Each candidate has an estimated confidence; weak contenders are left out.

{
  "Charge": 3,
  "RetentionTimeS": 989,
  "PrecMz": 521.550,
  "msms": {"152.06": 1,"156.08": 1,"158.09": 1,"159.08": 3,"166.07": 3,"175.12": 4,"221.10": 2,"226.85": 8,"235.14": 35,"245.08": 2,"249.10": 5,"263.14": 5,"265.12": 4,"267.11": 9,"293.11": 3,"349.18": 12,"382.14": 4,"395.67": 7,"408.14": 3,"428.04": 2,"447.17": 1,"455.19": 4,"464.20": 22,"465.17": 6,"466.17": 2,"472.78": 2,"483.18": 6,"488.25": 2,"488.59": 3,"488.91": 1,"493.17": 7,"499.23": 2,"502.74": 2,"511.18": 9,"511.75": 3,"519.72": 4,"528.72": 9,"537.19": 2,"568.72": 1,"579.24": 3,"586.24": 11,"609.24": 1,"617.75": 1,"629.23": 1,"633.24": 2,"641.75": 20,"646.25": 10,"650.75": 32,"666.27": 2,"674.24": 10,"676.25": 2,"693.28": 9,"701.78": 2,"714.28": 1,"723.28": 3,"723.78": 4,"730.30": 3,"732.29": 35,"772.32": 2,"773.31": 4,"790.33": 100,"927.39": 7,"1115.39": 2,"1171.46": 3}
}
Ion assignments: 175.12 is y1, 349.18 is y3, 579.24 is y5, 693.28 is y6, 790.33 is y7, 395.67 is y7^2, 927.39 is y8, 528.72 is y9^2, 1171.46 is y10, 586.24 is y10^2, 650.75 is y11^2, 732.29 is y12^2, 263.14 is b2, 773.31 is b6, 158.09 is y1-17, 676.25 is y6-17, 772.32 is y7-18, 455.19 is y8-18^2, 519.72 is y9-18^2, 641.75 is y11-18^2, 723.28 is y12-18^2, 723.78 is y12-17^2, 235.14 is a2, 245.08 is int. ED, 249.10 is int. EH-18, 265.12 is int. YE-28, 267.11 is int. EH, 293.11 is int. YE, 382.14 is int. DEH, 408.14 is int. YED, 511.18 is int. EDEH, 537.19 is int. YEDE
First choice: VYEDEHPNDDSSR (prob. 0.99)
Modified residues: none | Elemental formula: C63H91N19O28 | Bonds covered: 10 of 12 | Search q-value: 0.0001 | Source protein: LPS-assembly protein LptD (lptD, Q8XA13) | Protein positions: 297-309 | Taxon: Escherichia coli | Precursor neutral mass: 1561.628 Da

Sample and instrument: This one is from Escherichia coli. Experimental condition: material: cells. Cleaved with trypsin. Fragmentation mode: HCD.